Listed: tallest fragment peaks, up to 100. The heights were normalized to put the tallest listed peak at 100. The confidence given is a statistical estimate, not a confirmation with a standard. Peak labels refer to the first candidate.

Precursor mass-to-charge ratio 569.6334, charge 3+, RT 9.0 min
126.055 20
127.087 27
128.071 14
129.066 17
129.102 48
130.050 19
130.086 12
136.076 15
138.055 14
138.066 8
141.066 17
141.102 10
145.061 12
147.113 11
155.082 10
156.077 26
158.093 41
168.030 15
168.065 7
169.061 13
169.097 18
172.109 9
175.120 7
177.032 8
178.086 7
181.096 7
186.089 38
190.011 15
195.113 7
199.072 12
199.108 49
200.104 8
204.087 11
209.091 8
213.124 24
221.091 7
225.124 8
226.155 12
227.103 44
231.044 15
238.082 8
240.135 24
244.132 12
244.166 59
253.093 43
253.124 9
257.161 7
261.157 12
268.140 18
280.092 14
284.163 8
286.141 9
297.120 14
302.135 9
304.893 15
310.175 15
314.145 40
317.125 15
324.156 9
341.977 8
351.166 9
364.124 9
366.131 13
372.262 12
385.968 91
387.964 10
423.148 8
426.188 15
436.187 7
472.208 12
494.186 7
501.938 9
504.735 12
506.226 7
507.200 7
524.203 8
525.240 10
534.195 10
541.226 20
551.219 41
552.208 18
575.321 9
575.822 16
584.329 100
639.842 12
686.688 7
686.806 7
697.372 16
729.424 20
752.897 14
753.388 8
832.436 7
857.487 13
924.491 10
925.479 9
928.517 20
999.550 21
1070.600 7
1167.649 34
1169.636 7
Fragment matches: 129.10 = y1-H2O, 130.09 = y1-NH3, 147.11 = y1, 158.09 = a2, 169.06 = b2-NH3, 186.09 = b2, 226.16 = y2-H2O, 240.14 = internal-PAA, 244.17 = y2, 297.12 = b3-NH3, 314.15 = b3, 324.16 = internal-PEP, 372.26 = y3, 575.32 = y11-H2O(2+), 575.82 = y11-NH3(2+), 584.33 = y11(2+), 639.84 = y12-H2O(2+), 697.37 = y13(2+), 729.42 = y6, 752.90 = y14-NH3(2+), 857.49 = y7, 928.52 = y8, 999.55 = y9, 1070.60 = y10, 1167.65 = y11
Proposed peptide: NAQPEPAAAQTQQKPK (99%)
Calculated mass: 1705.8747 Da
Precursor error: +2.1 ppm
Intensity explained: 36%
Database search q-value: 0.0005
Precursor neutral mass: 1705.878 Da
Order taken from the database: N1-A2, P4-E5, T11-Q13

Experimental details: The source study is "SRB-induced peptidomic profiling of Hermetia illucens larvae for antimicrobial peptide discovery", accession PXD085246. The sample was prepared from Hermetia illucens. Experimental condition: material: whole larvae; time: fifth-instar larvae, 24 h after challenge; treatment: untreated control; extract: 8 M urea lysate, ultrafiltration filtrate (peptides). There was no protease digestion in this experiment. How were the spectra acquired? On Q Exactive HF-X, using HCD.